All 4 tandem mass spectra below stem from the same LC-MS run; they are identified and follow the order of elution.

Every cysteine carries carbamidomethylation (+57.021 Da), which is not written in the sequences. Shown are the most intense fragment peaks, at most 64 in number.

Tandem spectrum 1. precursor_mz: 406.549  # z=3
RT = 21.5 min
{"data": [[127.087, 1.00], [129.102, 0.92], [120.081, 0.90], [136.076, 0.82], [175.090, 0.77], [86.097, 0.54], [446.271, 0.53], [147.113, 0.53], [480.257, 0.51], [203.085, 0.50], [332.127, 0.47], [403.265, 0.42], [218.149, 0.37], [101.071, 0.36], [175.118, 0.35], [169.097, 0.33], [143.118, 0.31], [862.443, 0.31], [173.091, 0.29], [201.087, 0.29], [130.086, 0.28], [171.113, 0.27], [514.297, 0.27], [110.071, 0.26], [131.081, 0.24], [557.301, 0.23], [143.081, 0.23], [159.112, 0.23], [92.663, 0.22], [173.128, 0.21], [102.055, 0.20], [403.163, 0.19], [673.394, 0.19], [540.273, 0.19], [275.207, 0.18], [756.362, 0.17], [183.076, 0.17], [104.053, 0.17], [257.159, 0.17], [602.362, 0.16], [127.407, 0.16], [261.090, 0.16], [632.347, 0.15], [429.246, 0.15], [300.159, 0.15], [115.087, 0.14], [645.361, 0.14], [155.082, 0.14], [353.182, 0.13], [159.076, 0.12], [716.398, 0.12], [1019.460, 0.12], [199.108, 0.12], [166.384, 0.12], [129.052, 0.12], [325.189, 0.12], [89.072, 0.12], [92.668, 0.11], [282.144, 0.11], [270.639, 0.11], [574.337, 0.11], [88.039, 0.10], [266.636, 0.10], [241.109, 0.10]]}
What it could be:
1) AMEAVAAQGK(carb)AK [probable]
Peak labels: 101.071 is immonium Q | 102.055 is immonium E | 104.053 is immonium M | 129.102 is y1-H2O | 130.086 is y1-NH3 | 147.113 is y1 | 175.090 is a2 | 203.085 is b2 | 218.149 is y2 | 332.127 is b3 | 403.163 is b4 | 429.246 is y4-NH3 | 446.271 is y4 | 557.301 is y5-NH3 | 574.337 is y5 | 645.361 is y6 | 716.398 is y7

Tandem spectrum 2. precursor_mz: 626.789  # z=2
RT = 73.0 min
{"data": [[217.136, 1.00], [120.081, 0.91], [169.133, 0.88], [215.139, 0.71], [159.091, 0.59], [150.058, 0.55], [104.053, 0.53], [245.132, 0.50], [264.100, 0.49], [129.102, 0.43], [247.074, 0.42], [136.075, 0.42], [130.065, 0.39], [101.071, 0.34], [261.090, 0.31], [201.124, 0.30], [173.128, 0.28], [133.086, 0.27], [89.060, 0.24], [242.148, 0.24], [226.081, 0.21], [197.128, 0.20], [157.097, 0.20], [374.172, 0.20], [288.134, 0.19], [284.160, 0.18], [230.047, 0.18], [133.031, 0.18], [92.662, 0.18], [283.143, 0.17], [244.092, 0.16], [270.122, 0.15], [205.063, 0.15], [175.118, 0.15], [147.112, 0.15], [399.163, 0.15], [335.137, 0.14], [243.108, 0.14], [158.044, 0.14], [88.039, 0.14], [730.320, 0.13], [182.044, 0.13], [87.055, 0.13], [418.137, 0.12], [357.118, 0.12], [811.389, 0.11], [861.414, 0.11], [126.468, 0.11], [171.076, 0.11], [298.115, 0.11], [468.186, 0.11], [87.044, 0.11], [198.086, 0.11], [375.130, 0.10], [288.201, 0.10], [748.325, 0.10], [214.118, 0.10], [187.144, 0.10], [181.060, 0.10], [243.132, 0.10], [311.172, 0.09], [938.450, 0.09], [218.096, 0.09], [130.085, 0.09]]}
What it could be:
1) LMEWTSLQNM [confident]
Peak labels: 87.055 is immonium N | 101.071 is immonium Q | 104.053 is immonium M | 150.058 is y1 | 159.091 is immonium W | 217.136 is a2 | 245.132 is b2 | 247.074 is y2-NH3 | 264.100 is y2 | 374.172 is b3 | 375.130 is y3-NH3 | 730.320 is b6-H2O | 748.325 is b6 | 861.414 is b7

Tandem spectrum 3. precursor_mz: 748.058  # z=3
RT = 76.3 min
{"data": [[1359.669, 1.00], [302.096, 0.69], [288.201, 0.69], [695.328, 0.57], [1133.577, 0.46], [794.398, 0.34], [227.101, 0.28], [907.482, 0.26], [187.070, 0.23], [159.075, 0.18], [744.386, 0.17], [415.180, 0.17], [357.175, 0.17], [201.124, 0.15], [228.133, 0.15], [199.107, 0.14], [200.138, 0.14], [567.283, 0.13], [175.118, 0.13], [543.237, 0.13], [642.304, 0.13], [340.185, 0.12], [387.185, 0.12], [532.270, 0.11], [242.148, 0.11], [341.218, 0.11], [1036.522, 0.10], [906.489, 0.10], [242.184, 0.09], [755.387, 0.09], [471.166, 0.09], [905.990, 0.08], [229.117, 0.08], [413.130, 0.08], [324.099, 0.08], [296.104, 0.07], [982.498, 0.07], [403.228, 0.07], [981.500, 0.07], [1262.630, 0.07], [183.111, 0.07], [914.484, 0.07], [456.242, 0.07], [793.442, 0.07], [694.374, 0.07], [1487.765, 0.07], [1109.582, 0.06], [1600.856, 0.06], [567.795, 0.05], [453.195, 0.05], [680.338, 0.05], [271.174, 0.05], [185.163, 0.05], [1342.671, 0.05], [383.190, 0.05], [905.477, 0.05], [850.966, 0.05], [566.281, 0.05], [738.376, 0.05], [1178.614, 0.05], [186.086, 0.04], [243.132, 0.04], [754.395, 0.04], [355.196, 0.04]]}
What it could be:
1) N(deam)ADLQVLKPEPELVYEDLR [confident]
Peak labels: 159.075 is a2 | 175.118 is y1 | 187.070 is b2 | 199.107 is int(PE-CO) | 200.138 is int(QV-CO) | 201.124 is int(DL-CO) | 227.101 is int(PE) | 228.133 is int(QV) | 229.117 is int(DL) | 242.148 is int(LQ) | 242.184 is int(LK) | 243.132 is int(EL) | 271.174 is y2-NH3 | 288.201 is y2 | 302.096 is b3 | 340.185 is int(PEL) | 341.218 is int(LQV) | 355.196 is int(KPE) | 357.175 is int(DLQ) | 387.185 is a4 | 403.228 is y3 | 415.180 is b4 | 453.195 is int(PEPE) | 456.242 is int(DLQV) | 532.270 is y4 | 543.237 is b5 | 566.281 is int(PEPEL) | 642.304 is b6 | 680.338 is y11(2+) | 695.328 is y5 | 744.386 is y12(2+) | 755.387 is b7 | 794.398 is y6 | 905.477 is y15-H2O(2+) | 907.482 is y7 | 914.484 is y15(2+) | 1036.522 is y8 | 1109.582 is b10 | 1133.577 is y9 | 1359.669 is y11 | 1487.765 is y12 | 1600.856 is y13

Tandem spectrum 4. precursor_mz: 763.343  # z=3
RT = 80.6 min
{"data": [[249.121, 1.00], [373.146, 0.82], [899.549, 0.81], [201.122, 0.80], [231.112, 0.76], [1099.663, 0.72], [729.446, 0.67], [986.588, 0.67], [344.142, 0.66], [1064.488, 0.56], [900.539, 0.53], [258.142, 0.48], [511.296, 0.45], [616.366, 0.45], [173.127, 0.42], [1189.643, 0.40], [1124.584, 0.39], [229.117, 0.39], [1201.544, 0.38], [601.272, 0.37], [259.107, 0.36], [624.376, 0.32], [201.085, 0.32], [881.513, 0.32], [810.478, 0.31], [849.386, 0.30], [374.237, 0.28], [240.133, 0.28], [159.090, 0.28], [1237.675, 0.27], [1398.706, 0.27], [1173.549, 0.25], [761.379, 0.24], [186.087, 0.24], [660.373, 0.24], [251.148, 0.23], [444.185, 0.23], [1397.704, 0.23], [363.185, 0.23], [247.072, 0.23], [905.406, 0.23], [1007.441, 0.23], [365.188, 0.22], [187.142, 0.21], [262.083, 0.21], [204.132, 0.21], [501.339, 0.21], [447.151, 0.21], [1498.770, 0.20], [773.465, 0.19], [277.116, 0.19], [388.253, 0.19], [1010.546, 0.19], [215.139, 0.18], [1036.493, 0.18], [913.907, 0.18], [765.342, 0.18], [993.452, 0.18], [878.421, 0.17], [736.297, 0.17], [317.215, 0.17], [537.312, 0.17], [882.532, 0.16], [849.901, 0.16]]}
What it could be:
1) EFNAETFTFHADICT(fo)LSEK [probable]
Peak labels: 249.121 is a2 | 258.142 is y2-H2O | 259.107 is b2-H2O | 277.116 is b2 | 363.185 is y3 | 373.146 is b3-H2O | 444.185 is b4-H2O | 601.272 is y10(2+) | 765.342 is y6 | 849.386 is y14(2+) | 878.421 is y7 | 905.406 is y15-NH3(2+) | 913.907 is y15(2+) | 993.452 is y8 | 1064.488 is y9 | 1201.544 is y10

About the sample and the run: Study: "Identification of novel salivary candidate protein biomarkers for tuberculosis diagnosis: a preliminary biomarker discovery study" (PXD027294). organism=Homo sapiens. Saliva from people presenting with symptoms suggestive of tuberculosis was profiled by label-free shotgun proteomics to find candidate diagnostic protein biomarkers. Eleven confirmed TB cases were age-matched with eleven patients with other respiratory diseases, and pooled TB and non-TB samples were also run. Peptides were produced with trypsin as the protease. Precursors were fragmented using HCD; instrument: Q Exactive.